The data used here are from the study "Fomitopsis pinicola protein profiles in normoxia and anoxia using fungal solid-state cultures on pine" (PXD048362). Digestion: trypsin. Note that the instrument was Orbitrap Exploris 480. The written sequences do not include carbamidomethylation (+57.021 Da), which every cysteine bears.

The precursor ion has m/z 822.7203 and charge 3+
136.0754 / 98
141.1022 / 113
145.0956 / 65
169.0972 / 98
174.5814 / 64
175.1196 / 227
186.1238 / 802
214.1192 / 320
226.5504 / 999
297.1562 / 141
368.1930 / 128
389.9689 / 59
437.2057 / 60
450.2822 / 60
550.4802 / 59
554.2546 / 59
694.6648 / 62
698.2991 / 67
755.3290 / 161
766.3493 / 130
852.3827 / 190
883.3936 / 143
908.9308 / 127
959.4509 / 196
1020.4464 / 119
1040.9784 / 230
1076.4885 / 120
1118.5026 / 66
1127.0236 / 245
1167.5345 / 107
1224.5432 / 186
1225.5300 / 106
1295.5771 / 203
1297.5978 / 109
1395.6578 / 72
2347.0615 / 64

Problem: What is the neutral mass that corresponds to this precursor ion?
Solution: 2465.139 Da, found by subtracting 1.00728 from the m/z and multiplying the difference by 3.

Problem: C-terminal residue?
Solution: Residue: arginine (R).

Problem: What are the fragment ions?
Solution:
175.1196,y1
554.2546,y4
698.2991,y6
755.3290,y7
883.3936,y8
1020.4464,y9
1167.5345,y10
1224.5432,y11
1295.5771,y12
766.3493,y14 2+
852.3827,y16 2+
908.9308,y17 2+
959.4509,y18 2+
1040.9784,y19 2+
1076.4885,y20 2+
1127.0236,y21 2+
214.1192,b2
1118.5026,y21-NH3 2+
297.1562,b3-H2O
368.1930,b4-H2O
186.1238,a2
437.2057,internal TAYT
136.0754,Y immonium

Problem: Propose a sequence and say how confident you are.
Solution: NVTAYTIGDHVAGFHQGGSYTDR
Estimated probability: 0.99
Other contenders: none

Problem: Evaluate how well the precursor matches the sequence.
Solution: The theoretical m/z is 822.7193, which gives an error of +1.2 ppm.